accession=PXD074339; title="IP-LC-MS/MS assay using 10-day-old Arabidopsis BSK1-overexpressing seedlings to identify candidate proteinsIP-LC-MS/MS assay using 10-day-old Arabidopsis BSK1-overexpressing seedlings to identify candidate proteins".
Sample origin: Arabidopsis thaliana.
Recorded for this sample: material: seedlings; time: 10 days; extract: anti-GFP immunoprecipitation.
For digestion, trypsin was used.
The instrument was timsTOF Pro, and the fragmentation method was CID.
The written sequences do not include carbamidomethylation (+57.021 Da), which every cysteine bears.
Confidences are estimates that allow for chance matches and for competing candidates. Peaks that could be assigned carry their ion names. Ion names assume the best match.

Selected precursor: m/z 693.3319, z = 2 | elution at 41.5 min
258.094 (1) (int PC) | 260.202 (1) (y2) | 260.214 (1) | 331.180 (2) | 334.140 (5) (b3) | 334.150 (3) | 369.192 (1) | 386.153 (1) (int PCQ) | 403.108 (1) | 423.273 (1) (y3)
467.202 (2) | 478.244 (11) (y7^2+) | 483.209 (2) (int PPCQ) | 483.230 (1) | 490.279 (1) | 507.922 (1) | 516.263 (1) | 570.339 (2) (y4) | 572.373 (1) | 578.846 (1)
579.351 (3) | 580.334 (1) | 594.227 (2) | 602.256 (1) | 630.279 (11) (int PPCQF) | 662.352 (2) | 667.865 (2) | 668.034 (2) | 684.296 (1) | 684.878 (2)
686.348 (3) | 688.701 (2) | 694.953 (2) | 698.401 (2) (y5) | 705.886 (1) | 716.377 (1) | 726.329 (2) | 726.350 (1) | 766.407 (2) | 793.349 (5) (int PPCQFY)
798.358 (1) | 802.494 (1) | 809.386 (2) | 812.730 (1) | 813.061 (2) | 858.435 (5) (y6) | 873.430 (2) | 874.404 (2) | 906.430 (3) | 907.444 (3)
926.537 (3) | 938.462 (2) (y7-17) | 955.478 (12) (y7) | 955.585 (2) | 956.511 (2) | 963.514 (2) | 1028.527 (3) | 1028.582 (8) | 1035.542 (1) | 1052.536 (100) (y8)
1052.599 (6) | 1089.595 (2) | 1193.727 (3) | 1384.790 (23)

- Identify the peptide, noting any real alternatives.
  FGEPPCQFYLK
Conf.: 99%

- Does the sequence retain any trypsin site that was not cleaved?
  Zero.

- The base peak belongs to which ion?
  Peak at m/z 1052.536, assigned y8: the last 8 residues (PPCQFYLK), charge 1+.

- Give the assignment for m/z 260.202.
  That's y2 at m/z 260.202, in other words the last 2 residues (LK), charge 1+.